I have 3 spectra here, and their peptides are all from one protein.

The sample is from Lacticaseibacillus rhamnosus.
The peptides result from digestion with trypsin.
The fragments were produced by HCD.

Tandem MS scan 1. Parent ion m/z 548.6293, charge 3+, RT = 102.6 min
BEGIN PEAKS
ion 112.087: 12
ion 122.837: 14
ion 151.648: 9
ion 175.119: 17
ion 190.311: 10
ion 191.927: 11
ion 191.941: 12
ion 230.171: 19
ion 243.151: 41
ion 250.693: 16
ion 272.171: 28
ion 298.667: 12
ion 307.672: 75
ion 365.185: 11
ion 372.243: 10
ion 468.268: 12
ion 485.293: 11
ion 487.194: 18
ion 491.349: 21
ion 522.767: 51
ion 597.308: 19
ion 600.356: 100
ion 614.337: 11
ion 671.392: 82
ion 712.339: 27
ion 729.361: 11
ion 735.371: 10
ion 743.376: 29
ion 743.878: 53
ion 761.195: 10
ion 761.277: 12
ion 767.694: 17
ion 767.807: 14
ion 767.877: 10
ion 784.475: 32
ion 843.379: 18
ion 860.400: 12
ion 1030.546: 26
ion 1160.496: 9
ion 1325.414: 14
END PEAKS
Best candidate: [TMT6plex]-AALDALMDEGRPR
Posterior probability: 99%
Runners-up: n/a
Peak assignments:
112.09	imm(R-NH3)
175.12	y1
230.17	cleaved tag
243.15	y4²⁺
272.17	y2
298.67	y5-H2O²⁺
307.67	y5²⁺
365.19	y6²⁺
372.24	b2
468.27	y4-NH3
485.29	y4
522.77	y9²⁺
597.31	y5-NH3
600.36	b4
614.34	y5
671.39	b5
712.34	y6-NH3
729.36	y6
784.48	b6
843.38	y7-NH3
860.40	y7
1030.55	b8

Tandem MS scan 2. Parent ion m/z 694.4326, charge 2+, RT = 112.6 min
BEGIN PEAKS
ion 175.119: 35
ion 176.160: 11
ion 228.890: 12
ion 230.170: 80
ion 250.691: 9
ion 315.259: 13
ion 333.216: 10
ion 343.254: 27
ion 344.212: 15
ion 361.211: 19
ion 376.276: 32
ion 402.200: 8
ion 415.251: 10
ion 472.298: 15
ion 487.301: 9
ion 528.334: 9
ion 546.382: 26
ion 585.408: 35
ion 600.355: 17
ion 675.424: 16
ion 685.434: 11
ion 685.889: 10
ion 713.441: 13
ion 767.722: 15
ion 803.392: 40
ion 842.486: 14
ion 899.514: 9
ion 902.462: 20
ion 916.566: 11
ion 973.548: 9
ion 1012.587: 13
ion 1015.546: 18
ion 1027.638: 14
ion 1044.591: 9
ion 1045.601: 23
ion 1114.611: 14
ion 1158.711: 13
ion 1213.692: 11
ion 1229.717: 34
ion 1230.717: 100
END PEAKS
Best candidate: [TMT6plex]-LEQLEGLK[TMT6plex]
Posterior probability: 99%
Runners-up: n/a
Peak assignments:
230.17	cleaved tag
315.26	a1
343.25	b1
376.28	y1
472.30	b2
546.38	y3
600.36	b3
675.42	y4
713.44	b4
842.49	b5
916.57	y6
1012.59	b7
1045.60	y7

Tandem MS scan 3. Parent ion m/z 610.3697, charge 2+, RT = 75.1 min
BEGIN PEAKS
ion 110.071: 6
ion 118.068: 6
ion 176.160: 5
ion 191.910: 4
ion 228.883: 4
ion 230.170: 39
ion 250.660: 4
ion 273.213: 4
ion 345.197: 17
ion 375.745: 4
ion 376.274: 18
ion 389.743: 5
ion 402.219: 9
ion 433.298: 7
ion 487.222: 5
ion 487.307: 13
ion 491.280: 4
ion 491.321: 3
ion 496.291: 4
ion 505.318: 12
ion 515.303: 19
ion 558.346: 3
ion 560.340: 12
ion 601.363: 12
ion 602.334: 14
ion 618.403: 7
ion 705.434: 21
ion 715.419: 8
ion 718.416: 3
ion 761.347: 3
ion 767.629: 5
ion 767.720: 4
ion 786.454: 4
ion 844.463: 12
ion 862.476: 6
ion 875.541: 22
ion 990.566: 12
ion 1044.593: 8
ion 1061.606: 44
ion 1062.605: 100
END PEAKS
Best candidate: [TMT6plex]-DGISIEK[TMT6plex]
Posterior probability: 99%
Runners-up: n/a
Peak assignments:
230.17	cleaved tag
345.20	b1
376.27	y1
402.22	b2
487.31	a3
505.32	y2
515.30	b3
601.36	precursor-H2O²⁺
602.33	b4
618.40	y3
705.43	y4
715.42	b5
844.46	b6
875.54	y6

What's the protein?
Bifunctional protein PyrR (pyrR, A0A0D6UDR4).

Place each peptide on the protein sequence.
LEQLEGLK (54-61), AALDALMDEGRPR (116-128), DGISIEK (173-179).

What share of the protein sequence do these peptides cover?
Together they cover 28 out of 182 residues (15%).